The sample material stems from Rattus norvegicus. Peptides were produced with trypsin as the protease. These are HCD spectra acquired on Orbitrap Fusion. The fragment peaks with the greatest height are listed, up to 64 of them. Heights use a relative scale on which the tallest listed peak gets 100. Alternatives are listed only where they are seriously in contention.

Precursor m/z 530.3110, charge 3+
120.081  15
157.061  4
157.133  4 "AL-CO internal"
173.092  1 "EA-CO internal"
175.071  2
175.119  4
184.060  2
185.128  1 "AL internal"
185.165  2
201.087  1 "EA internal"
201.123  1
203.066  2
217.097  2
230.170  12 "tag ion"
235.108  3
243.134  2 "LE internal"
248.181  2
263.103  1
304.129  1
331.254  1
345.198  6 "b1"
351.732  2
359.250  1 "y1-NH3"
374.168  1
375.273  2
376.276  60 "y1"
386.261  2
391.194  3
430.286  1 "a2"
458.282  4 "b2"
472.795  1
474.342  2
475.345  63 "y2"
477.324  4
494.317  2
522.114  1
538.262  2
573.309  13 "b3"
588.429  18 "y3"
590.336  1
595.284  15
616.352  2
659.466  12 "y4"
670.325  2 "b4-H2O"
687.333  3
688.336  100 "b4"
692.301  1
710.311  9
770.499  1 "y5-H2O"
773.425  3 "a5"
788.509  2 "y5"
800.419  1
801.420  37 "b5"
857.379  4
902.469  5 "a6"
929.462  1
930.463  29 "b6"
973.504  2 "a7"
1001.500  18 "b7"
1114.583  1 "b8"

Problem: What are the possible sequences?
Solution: (tmt)-DLDDLEALVK(tmt) [0.99]

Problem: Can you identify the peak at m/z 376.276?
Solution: m/z 376.276 is identified as y1, representing the last residue (K), charge 1+.

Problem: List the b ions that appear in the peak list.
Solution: b1, b2, b3, b4, b5, b6, b7 and b8.